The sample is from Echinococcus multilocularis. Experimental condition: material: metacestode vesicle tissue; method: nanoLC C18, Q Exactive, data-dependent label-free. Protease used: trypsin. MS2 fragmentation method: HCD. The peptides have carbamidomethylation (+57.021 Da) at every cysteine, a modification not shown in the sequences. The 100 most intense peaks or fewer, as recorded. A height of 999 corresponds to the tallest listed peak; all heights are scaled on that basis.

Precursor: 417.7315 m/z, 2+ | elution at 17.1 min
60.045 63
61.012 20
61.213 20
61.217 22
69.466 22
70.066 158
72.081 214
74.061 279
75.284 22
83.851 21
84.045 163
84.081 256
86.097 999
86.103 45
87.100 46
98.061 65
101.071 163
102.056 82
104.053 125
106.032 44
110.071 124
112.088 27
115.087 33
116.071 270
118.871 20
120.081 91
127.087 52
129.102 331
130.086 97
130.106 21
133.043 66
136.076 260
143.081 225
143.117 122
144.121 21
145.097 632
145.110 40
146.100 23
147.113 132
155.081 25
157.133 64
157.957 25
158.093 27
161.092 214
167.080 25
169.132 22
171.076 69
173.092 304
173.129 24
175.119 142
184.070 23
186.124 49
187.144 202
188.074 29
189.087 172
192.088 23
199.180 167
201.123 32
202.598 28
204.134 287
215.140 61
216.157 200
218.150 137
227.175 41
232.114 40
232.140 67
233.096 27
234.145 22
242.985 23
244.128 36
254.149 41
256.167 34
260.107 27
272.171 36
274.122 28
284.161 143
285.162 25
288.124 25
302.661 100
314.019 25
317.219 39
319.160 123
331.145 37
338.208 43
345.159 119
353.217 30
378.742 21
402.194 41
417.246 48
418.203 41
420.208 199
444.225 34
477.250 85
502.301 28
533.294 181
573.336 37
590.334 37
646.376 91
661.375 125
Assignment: STLITDGK
Est. probability: 0.99
Formula: C35H63N9O14 | Monoisotopic mass: 833.4494 Da | Explained intensity: 39% | Bond coverage: 6 of 7 | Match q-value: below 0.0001 | Neutral mass: 833.448 Da | Order not fixed by the main ion series: S1-T2
Interpreted peaks: 147.113 [y1], 204.134 [y2], 319.160 [y3], 420.208 [y4], 533.294 [y5], 646.376 [y6], 189.087 [b2], 129.102 [y1-H2O], 130.086 [y1-NH3], 186.124 [y2-H2O], 402.194 [y4-H2O], 171.076 [b2-H2O], 284.161 [b3-H2O], 60.045 [a1], 161.092 [a2], 74.061 [imm T], 84.081 [imm K-NH3], 86.097 [imm L/I], 87.100 [imm L/I 13C], 130.106 [y1-H2O 13C], 285.162 [b3-H2O 13C]